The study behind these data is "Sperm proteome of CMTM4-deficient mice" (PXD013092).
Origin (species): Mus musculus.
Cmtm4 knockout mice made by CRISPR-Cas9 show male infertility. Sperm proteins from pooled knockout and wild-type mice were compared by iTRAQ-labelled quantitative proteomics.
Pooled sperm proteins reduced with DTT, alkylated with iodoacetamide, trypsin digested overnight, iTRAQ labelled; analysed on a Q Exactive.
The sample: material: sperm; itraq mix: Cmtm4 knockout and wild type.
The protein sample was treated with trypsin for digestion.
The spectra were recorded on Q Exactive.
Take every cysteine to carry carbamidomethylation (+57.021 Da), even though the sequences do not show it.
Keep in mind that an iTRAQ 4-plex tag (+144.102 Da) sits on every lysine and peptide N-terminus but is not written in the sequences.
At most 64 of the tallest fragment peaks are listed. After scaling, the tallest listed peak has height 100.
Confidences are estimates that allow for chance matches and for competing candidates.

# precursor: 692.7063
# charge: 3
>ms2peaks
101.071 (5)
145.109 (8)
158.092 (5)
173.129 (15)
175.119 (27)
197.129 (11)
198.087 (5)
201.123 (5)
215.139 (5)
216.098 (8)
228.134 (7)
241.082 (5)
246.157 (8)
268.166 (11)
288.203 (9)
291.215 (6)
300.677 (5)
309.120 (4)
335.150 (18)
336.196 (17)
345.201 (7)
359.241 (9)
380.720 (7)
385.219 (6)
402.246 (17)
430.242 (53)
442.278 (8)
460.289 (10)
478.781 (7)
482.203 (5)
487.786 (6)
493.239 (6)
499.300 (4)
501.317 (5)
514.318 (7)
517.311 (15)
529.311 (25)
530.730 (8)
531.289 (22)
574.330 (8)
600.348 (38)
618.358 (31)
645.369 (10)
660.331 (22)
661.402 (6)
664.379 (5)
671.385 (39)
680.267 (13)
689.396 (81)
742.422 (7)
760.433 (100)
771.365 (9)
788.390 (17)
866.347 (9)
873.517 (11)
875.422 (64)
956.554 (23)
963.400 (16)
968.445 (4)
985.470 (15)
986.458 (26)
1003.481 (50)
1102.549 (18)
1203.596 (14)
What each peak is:
- 175.119: y1 +R
- 288.203: y2 +L
- 402.246: y3 +N
- 531.289: y4 +E
- 660.331: y5 +E
- 788.390: y6 +Q
- 875.422: y7 +S
- 1003.481: y8 +Q
- 1102.549: y9 +V
- 1203.596: y10 +T
- 246.157: b1 +T
- 359.241: b2 +L
- 460.289: b3 +T
- 517.311: b4 +G
- 618.358: b5 +T
- 689.396: b6 +A
- 760.433: b7 +A
- 873.517: b8 +L
- 158.092: y1-17
- 385.219: y3-17
- 771.365: y6-17
- 985.470: y8-18
- 986.458: y8-17
- 493.239: y8-18^2
- 442.278: b3-18
- 499.300: b4-18
- 600.348: b5-18
- 671.385: b6-18
- 742.422: b7-18
- 956.554: b9-18
- 661.402: a6
- 173.129: TV-28 internal
- 197.129: LT-18 internal
- 198.087: QS-18 internal
- 201.123: TV internal
- 215.139: LT internal
- 216.098: QS internal
- 228.134: VQ internal
- 101.071: Q immonium
- 145.109: cleaved tag
Putative IDs: {"TLTGTAALTVQSQEENLR": "secure"}
Error: -0.5 ppm
Explained intensity: 75%
Cleavages seen: 17 of 17
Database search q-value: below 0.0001
Protein: Leukotriene A-4 hydrolase (Lta4h, P24527)
Protein positions: 34-51
Order not shown by the fragments: none